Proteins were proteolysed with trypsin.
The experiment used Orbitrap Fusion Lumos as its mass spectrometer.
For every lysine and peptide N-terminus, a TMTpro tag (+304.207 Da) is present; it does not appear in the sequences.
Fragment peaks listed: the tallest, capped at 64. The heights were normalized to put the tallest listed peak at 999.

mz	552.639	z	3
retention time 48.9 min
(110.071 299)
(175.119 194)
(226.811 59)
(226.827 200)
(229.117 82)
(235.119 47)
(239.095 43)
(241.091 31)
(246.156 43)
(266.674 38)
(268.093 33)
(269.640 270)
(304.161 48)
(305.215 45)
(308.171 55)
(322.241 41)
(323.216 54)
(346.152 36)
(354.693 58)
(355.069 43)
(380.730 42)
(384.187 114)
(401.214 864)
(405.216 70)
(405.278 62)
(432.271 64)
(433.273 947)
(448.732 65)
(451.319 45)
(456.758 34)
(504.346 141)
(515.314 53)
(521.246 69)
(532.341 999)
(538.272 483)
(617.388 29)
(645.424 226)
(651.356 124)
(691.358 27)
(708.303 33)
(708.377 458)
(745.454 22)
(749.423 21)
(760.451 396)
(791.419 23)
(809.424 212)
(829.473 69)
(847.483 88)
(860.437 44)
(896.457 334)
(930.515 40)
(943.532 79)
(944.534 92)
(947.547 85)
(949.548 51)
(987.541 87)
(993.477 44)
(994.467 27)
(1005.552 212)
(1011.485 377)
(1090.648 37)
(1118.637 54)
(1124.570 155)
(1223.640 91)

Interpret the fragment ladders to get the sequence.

The neutral mass of the precursor (m/z 552.639, 3+) is 1654.895 Da.

The y series goes from the C-terminus, and its starting value is water plus a proton (19.018):
y1 175.119: +156.101 = R
y2 304.161: +129.042 = E
y3 401.214: +97.053 = P
y4 538.272: +137.058 = H
y5 651.356: +113.084 = L/I
y6 708.377: +57.021 = G
y7 809.424: +101.047 = T
y8 896.457: +87.033 = S
y9 1011.485: +115.028 = D
y10 1124.570: +113.085 = L/I
y11 1223.640: +99.070 = V
Final y -> MH+: 432.26 = Q with the terminal +304.21

Reading the b ions from the N-terminus, with a proton (1.007) as the start:
b1 433.273: +432.266 = Q with the terminal +304.21
b2 532.341: +99.068 = V
b3 645.424: +113.083 = L/I
b4 760.451: +115.027 = D
b5 847.483: +87.032 = S
b7 1005.552: +158.069 = a gap that fits A + S, or G + T (order open)
b8 1118.637: +113.085 = L/I

The match is the peptide QVLDSTGIHPER. Its calculated mass is 1654.896 Da. Telling L from I takes more than these masses.

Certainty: firm, 99%
Matched peaks: 110.071 = imm H; 175.119 = y1; 229.117 = internal LD; 235.119 = internal HP; 269.640 = y4++; 304.161 = y2; 305.215 = whole tag; 308.171 = internal GIH; 354.693 = y6++; 384.187 = y3-NH3; 401.214 = y3; 405.216 = y7++; 405.278 = a1; 433.273 = b1; 448.732 = y8++; 504.346 = a2; 515.314 = b2-NH3; 521.246 = y4-NH3; 532.341 = b2; 538.272 = y4; 645.424 = b3; 651.356 = y5; 708.377 = y6; 760.451 = b4; 791.419 = y7-H2O; 809.424 = y7; 829.473 = b5-H2O; 847.483 = b5; 896.457 = y8; 930.515 = b6-H2O; 987.541 = b7-H2O; 993.477 = y9-H2O; 1005.552 = b7; 1011.485 = y9; 1090.648 = a8; 1118.637 = b8; 1124.570 = y10; 1223.640 = y11